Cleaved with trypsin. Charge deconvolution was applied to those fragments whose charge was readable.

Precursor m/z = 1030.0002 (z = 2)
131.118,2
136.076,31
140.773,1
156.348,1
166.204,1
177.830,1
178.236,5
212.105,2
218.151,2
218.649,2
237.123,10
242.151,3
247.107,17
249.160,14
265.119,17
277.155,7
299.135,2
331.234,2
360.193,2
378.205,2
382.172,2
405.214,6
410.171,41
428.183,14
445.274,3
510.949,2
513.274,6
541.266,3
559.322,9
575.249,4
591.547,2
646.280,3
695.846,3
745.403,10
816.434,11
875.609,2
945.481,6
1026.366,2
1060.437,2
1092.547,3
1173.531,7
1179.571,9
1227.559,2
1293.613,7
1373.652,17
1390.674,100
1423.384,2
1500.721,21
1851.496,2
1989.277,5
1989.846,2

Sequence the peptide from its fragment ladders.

Converting the precursor at m/z 1030.0002 (2+) to neutral mass gives 2057.986 Da.

y ladder from the C-terminus, baseline water + proton = 19.018:
y2 218.151: +199.133 = perhaps A + K (order unknown)
y3 331.234: +113.083 = L/I
y4 445.274: +114.040 = N
y5 559.322: +114.048 = N
y6 745.403: +186.081 = W
y7 816.434: +71.031 = A
y8 945.481: +129.047 = E
y9 1092.547: +147.066 = F
y10 1179.571: +87.024 = S
y11 1293.613: +114.042 = N
y12 1390.674: +97.061 = P
Last y ion to MH+: 668.32 = a gap, not read here

The b ions, taken from the N-terminus, build up from a proton (1.007):
b2 265.119: +264.112 = perhaps T + Y (order unknown)
b3 428.183: +163.064 = Y
b4 541.266: +113.083 = L/I

From b 541.266, y 1390.674 and the neutral mass: 128.06 = Q

Sequence with mass gaps: [264.112 Da]YLQPNSFEAWNNL[199.133 Da]. L stands for leucine or isoleucine, which have the same mass.

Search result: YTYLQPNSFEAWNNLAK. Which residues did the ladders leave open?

264.112 Da is YT, whose residues add up to 264.111.
199.133 Da is AK, whose residues add up to 199.132.
The peptide's calculated mass is 2057.985 Da.

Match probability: 0.99
Annotated peaks:
136.076,Y immonium
212.105,PN internal
218.151,y2
237.123,a2
242.151,LQ internal
247.107,b2-H2O
249.160,YL-CO internal
265.119,b2
277.155,YL internal
299.135,PNS internal
331.234,y3
360.193,TYL-H2O internal
378.205,TYL internal
405.214,YLQ internal
410.171,b3-H2O
428.183,b3
445.274,y4
513.274,a4
541.266,b4
559.322,y5
575.249,PNSFE internal
646.280,PNSFEA internal
695.846,y12^2+
745.403,y6
816.434,y7
945.481,y8
1092.547,y9
1179.571,y10
1293.613,y11
1373.652,y12-NH3
1390.674,y12
1500.721,y13-H2O